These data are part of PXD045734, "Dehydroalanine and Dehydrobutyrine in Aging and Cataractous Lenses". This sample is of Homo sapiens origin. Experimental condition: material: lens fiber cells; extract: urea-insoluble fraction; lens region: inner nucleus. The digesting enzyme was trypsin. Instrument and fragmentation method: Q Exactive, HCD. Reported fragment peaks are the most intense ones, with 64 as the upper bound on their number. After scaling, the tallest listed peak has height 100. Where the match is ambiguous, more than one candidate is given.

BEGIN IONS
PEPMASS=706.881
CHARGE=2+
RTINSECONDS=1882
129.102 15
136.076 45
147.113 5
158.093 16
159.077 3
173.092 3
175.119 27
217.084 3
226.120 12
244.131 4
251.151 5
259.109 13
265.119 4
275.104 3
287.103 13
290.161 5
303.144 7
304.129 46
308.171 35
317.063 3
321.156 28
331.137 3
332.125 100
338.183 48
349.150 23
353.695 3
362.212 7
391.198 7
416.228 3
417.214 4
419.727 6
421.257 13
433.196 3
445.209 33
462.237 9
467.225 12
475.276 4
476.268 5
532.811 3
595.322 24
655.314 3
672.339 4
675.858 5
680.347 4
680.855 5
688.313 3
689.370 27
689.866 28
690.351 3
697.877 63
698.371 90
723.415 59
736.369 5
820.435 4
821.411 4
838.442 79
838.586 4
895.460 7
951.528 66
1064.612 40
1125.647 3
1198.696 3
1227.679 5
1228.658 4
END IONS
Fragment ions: 332.125 (b(2)-NH3), 698.371 (p-NH3++), 838.442 (y(6)), 951.528 (y(7)), 697.877 (p-H2O++), 723.415 (y(5)), 338.183 (y(2)), 136.076 (Imm-Y), 1064.612 (y(8)), 445.209 (b(3)-NH3), 321.156 (a(2)), 175.119 (y(1)), 595.322 (y(4)), 349.150 (b(2)), 158.093 (a(1)), 467.225 (y(3)), 462.237 (b(3)), 362.212 (y(5)++), 419.727 (y(6)++), 476.268 (y(7)++), 1227.679 (y(9)), 244.131 (internal DK), 672.339 (b(5)-H2O), 820.435 (y(6)-H2O), 821.411 (y(6)-NH3), 690.351 (b(5)), 532.811 (y(8)++), 331.137 (b(2)-H2O), 353.695 (y(5)-NH3++)
Possible peptides:
  (+57.02)-QYLLDKKEYR - moderate, 80%
Measured neutral mass: 1411.747 Da